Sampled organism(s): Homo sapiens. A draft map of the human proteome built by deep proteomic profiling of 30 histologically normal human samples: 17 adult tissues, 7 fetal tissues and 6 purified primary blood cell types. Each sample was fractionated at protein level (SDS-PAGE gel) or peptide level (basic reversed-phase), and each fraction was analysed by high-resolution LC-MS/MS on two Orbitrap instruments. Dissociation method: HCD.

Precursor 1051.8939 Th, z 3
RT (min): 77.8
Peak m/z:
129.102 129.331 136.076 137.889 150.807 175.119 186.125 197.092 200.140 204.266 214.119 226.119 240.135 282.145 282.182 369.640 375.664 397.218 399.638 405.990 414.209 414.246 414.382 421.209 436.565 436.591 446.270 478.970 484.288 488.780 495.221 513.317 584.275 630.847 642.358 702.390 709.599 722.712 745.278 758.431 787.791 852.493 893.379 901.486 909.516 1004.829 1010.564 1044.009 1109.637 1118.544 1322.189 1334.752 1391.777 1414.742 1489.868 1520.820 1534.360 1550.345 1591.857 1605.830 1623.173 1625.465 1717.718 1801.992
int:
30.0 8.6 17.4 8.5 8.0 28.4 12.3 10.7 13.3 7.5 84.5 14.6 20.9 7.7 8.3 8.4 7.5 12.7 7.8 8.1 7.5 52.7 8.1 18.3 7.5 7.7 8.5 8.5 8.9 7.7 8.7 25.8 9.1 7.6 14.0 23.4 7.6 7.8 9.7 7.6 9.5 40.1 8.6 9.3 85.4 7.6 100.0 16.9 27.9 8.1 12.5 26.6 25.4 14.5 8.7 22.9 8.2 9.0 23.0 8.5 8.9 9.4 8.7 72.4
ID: VNIGGAGSYIYEKPLAEGPQVTGPIEVPAAR (very likely)
Monoisotopic mass: 3152.6506 Da; Mass error: +2.9 ppm; Share of listed intensity explained: 65%; Bond coverage: 14 of 30; Precursor neutral mass: 3152.660 Da; Order taken from the database: V1-N2, I3-K13, P14-L15, P19-Q20, P24-I25, P28-A30
Identified fragments:
136.076  Y immonium
175.119  y1
186.125  a2
197.092  b2-NH3
214.119  b2
226.119  int(PQ)
240.135  int(PAA)
282.182  int(PLA)
397.218  y4-NH3
414.246  y4
421.209  int(YEK)
513.317  y5
642.358  y6
852.493  y8
901.486  y18++
909.516  y9
1010.564  y10
1109.637  y11
1334.752  y13
1391.777  y14
1520.820  y15
1591.857  y16
1801.992  y18